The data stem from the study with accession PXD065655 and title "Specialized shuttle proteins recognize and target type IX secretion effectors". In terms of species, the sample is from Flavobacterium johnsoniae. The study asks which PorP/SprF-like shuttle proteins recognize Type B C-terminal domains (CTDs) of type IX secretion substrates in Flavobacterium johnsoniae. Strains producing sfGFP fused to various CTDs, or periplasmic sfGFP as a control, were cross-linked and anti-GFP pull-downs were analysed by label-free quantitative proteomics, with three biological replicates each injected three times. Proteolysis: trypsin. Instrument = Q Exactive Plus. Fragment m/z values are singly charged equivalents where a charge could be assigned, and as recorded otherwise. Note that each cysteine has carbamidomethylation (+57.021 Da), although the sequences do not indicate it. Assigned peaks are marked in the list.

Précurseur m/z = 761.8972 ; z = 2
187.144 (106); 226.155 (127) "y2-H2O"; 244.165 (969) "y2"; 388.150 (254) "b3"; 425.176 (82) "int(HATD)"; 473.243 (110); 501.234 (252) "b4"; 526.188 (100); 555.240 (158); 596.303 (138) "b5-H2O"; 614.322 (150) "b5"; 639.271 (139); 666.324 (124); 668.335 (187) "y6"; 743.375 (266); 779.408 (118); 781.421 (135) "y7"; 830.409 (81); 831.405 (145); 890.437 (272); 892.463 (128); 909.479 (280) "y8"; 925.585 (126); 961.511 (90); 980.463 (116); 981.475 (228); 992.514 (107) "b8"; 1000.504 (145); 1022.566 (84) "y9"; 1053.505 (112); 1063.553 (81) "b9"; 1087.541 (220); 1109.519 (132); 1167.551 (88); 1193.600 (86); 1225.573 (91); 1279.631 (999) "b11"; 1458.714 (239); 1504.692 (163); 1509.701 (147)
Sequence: (-17.03)-QFELIQLHATDPK 0.99
PTMs: cyclisation to pyroglutamate on the N-terminus
Elemental formula: C70H107N17O21
Calculated monoisotopic mass: 1521.7827 Da
Matched intensity: 51%
Cleavages seen: 8 of 12
Protein match: Unsaturated rhamnogalacturonyl hydrolase (SAMN05444388_1075, A0A1M5QFC4)
Residues: 204-216
Species: Flavobacterium johnsoniae
Precursor neutral mass: 1521.780 Da